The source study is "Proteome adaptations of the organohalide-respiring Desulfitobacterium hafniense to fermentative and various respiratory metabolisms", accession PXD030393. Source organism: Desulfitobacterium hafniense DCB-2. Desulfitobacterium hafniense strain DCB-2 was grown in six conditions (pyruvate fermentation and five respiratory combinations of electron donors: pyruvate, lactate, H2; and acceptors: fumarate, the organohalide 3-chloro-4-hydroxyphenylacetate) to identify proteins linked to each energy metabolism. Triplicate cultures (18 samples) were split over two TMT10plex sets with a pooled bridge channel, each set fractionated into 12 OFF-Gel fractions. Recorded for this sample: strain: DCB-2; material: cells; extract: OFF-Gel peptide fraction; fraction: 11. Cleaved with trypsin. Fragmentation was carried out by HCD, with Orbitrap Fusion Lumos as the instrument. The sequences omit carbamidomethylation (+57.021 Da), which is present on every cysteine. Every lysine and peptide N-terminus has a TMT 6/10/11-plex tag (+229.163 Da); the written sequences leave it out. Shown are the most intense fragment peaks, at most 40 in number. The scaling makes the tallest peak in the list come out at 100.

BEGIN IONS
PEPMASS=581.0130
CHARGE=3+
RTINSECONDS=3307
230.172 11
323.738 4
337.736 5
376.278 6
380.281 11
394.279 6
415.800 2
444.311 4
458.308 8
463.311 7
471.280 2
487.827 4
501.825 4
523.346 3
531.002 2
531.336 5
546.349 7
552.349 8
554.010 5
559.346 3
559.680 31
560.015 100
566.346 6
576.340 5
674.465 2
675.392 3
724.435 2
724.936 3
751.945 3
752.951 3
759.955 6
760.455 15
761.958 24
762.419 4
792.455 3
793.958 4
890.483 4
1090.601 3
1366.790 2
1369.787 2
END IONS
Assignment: KSIQSEM(ox)SK (90%)
Formula: C66[13C]12H136N15[15N]3O23S
Calculated mass: 1740.0060 Da
Mass error: +6.4 ppm
Bonds covered: 7 of 8
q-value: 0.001
Protein match: CRISPR-associated protein TM1801 (Dhaf_2185, B8FSK8)
Location: 87-95
Organism: Desulfitobacterium hafniense
Order not shown by the fragments: K1-S2
Fragment ions: 230.172 whole tag, 337.736 b2++, 376.278 y1, 394.279 b3++, 458.308 b4++, 463.311 y2, 501.825 b5++, 546.349 y3-CH4SO, 559.680 prec-CH4SO+++, 566.346 b6++, 674.465 b2, 675.392 y4-CH4SO, 890.483 y6-CH4SO, 1090.601 y8-CH4SO